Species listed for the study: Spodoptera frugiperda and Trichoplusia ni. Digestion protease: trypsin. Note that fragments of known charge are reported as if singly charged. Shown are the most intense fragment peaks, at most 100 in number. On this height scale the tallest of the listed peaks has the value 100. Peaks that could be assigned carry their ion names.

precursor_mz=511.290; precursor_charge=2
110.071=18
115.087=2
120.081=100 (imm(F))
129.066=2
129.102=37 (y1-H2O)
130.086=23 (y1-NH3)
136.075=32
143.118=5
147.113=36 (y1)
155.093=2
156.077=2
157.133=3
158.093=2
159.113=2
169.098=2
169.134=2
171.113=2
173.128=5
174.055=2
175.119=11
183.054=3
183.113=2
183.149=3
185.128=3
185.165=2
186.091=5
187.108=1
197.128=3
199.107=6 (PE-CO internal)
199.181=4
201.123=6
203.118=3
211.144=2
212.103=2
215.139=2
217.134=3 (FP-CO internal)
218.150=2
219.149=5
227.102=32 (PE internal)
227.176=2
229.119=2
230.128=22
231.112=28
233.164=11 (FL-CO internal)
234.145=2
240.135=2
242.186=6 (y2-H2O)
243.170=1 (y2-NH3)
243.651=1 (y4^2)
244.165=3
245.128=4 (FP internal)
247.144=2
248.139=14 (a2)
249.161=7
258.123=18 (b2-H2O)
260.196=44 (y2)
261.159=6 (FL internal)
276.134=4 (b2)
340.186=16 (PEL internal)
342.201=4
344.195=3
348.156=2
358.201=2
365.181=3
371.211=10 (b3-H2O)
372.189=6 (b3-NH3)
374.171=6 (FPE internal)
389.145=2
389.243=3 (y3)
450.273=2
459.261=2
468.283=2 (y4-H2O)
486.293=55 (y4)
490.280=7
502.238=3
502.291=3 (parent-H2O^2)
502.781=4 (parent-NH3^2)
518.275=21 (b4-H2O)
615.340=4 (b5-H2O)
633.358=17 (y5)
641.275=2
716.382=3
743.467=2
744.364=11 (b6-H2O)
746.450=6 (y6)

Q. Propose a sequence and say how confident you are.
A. QFLFPELK
Confidence in the match: 99%

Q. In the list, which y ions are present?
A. y1, y2, y3, y4, y5 and y6.

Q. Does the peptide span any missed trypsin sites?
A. No missed sites.

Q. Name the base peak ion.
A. The signal at m/z 120.081 corresponds to imm(F), namely the immonium ion of phenylalanine.

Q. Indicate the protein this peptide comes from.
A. SFRICE_001974 (SFRICE_001974, A0A2H1V200, Spodoptera frugiperda), residues 888 to 895 (not unique: other genes encoding it, 1).